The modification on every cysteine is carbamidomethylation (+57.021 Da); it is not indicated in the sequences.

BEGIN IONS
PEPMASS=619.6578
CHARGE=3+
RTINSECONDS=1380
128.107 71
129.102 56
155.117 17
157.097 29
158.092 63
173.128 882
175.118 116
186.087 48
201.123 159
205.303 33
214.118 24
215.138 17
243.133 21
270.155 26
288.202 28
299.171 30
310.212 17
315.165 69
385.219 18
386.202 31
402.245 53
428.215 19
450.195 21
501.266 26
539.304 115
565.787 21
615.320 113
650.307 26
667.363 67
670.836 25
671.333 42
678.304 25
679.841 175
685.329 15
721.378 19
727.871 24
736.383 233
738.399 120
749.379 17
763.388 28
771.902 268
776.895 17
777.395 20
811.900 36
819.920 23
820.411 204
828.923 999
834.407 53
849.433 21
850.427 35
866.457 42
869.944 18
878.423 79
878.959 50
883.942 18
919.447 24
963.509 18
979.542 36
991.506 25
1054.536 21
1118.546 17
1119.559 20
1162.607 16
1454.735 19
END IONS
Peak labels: {"175.118": "y1 +R", "288.202": "y2 +L", "402.245": "y3 +N", "539.304": "y4 +H", "270.155": "y4^2+", "667.363": "y5 +Q", "738.399": "y6 +A", "866.457": "y7 +Q", "979.542": "y8 +L", "679.841": "y11^2+ +E(+21.98)VE", "736.383": "y12^2+ +L", "771.902": "y13^2+ +A", "828.923": "y14^2+ +N", "201.123": "b2 +TV", "315.165": "b3 +N", "386.202": "b4 +A", "650.307": "b6 +LE(+21.98)", "749.379": "b7 +V", "878.423": "b8 +E", "991.506": "b9 +L", "1119.559": "b10 +Q", "158.092": "y1-17", "385.219": "y3-17", "721.378": "y6-17", "849.433": "y7-17", "670.836": "y11-18^2+", "671.333": "y11-17^2+", "1454.735": "y12-17", "727.871": "y12-17^2+", "763.388": "y13-17^2+", "819.920": "y14-18^2+", "820.411": "y14-17^2+", "869.944": "y15-17^2+", "173.128": "a2", "850.427": "a8", "963.509": "a9", "186.087": "internal NA", "214.118": "internal VN", "215.138": "internal EL-28", "243.133": "internal EL", "299.171": "internal NAL", "450.195": "internal NALE(+21.98)"}
Ranking:
1. TVNALEVELQAQHNLR, carrying a sodium ion in place of a proton (+21.982 Da) at an undetermined site: strong
Observed mass: 1855.952 Da

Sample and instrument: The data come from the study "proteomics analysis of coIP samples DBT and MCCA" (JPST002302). This one is from Mus musculus. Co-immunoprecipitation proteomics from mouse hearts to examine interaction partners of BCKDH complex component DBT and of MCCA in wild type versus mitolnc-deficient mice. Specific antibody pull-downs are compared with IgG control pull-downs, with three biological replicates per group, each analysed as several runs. Experimental condition: treatment: anti-MCCA antibody pull-down. Proteolysis was carried out with trypsin. How were the spectra acquired? On Q Exactive, using HCD.